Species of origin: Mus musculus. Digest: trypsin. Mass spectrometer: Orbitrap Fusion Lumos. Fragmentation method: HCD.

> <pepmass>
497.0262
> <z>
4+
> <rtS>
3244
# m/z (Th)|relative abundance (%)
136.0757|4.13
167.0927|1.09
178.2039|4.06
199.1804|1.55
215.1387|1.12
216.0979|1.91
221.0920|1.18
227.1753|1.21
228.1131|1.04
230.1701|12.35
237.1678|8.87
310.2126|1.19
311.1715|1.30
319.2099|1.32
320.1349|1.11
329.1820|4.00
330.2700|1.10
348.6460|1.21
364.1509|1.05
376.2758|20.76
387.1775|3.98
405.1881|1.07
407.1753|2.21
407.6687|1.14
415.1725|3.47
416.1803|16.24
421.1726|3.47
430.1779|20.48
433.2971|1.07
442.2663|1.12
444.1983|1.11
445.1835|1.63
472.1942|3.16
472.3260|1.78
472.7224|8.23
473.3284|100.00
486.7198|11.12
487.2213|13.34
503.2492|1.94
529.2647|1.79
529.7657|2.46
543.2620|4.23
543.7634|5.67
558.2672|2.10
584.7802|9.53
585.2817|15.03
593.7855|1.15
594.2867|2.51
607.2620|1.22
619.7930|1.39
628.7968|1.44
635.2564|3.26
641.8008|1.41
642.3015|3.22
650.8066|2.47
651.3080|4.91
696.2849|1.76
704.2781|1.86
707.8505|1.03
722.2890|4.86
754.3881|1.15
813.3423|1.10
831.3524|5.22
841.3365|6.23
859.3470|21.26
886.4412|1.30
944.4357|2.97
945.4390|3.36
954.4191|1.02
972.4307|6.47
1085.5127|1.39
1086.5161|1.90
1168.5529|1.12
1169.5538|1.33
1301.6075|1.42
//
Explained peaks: y1 at 376.2758 | y2 at 473.3284 | y2^2 at 237.1678 | b2 at 221.0920 | b4 at 415.1725 | b5 at 472.1942 | b6 at 635.2564 | b7 at 722.2890 | b8 at 859.3470 | b8^2 at 430.1779 | b9 at 972.4307 | b9^2 at 486.7198 | b10 at 1085.5127 | b10^2 at 543.2620 | b11^2 at 593.7855 | b12^2 at 650.8066 | b7-H2O at 704.2781 | b8-H2O at 841.3365 | b8-H2O^2 at 421.1726 | b9-H2O at 954.4191 | b11-H2O at 1168.5529 | b11-H2O^2 at 584.7802 | b12-H2O^2 at 641.8008 | a4 at 387.1775 | a5 at 444.1983 | a6 at 607.2620 | a8 at 831.3524 | a9 at 944.4357 | int(IL-CO) at 199.1804 | int(LT) at 215.1387 | int(TN) at 216.0979 | int(IL) at 227.1753 | int(IVP) at 310.2126 | int(LTN-H2O) at 311.1715 | int(LTN) at 329.1820 | int(ILTN) at 442.2663 | int(HGYS) at 445.1835 | immonium Y at 136.0757 | whole tag at 230.1701 | b9^2 13C at 487.2213 | b10^2 13C at 543.7634 | a9 13C at 945.4390 | b11-H2O 13C at 1169.5538
Leading candidate: YGGHGYSHILTNIVPK(tmt) - 0.99
Chemical formula: C89[13C]4H142N23[15N]O24
Mass error: +1.2 ppm
Matched intensity: 77%
Bond coverage: 12 of 15
Order not shown by the fragments: Y1-G2, G3-H4, I13-V14